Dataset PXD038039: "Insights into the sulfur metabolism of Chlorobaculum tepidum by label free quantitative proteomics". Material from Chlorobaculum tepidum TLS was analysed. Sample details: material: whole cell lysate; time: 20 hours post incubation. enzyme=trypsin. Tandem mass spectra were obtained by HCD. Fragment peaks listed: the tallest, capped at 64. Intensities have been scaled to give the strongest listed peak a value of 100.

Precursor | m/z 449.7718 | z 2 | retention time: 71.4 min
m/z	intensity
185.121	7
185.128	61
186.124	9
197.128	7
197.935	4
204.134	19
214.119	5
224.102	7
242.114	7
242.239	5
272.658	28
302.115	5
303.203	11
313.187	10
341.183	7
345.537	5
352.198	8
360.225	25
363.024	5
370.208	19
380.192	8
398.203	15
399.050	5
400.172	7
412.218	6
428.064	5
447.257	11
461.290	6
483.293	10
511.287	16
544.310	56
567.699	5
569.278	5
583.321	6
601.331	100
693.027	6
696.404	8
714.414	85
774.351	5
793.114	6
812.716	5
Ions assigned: b2 (185.13); y2-H2O (186.12); y2 (204.13); internal GVG (214.12); internal GPS-H2O (224.10); internal GPS (242.11); y6++ (272.66); y3 (303.20); internal PSGV (341.18); y4 (360.23); internal PSGVG (398.20); y5 (447.26); y6 (544.31); y7-H2O (583.32); y7 (601.33); y8-H2O (696.40); y8 (714.41)
Interpretation: AILGPSGVGK (99%)
Formula: C40H71N11O12; Calculated monoisotopic mass: 897.5284 Da; Precursor mass error: +0.8 ppm; Intensity explained: 73%; Cleavages seen: 7 of 9; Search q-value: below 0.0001; Protein: ABC transporter, ATP-binding protein (CT0326, Q8KFK0); Protein positions: 31-40; Protein's organism: Chlorobaculum tepidum